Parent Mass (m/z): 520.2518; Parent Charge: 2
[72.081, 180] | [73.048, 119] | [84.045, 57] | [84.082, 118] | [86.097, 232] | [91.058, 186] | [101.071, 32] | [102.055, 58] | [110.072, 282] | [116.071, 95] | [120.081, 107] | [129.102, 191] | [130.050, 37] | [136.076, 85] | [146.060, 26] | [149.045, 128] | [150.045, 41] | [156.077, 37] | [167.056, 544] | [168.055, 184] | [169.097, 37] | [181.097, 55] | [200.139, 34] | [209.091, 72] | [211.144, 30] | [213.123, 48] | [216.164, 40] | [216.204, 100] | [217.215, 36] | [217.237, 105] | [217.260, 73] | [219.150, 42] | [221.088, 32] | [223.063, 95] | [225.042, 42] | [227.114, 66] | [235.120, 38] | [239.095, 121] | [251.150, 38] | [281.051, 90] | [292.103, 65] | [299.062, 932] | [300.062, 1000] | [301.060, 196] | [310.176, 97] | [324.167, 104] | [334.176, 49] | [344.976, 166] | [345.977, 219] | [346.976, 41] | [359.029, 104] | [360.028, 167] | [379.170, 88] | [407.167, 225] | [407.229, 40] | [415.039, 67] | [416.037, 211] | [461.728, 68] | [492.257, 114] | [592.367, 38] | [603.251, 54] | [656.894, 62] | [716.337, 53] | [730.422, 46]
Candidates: {"[-17.0265]-QPEGAHLPHA": "very likely"}
Molecular formula: C46H66N14O14; Precursor mass error: +0.7 ppm; Explained intensity: 13%; Bond coverage: 4 of 9; Measured neutral mass: 1038.489 Da; Stretches of unproven order: Q1-P2, E3-H6, H9-A10
Explained peaks:
y2 +HA	227.11
y3 +P	324.17
b2 +[-17.0265]-QP	209.09
b6	603.25
b7 +L	716.34
a1	84.05
a2	181.10
Imm-L/I	86.10
Imm-Q	101.07
Imm-E	102.06
Imm-H	110.07

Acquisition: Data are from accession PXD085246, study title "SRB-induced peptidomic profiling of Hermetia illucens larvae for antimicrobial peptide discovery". Source species: Hermetia illucens. The study looks for antimicrobial peptides that black soldier fly larvae make when challenged with the sulfate-reducing bacterium Desulfovibrio vulgaris. Fifth-instar larvae injected with D. vulgaris were compared with untreated control larvae by peptidomics, and upregulated peptides were screened as antimicrobial candidates. The sample: material: whole larvae; time: fifth-instar larvae, 24 h after challenge; treatment: untreated control; extract: 8 M urea lysate, ultrafiltration filtrate (peptides). The peptides were analyzed without enzymatic digestion. The instrument was Q Exactive HF-X, and the fragmentation method was HCD.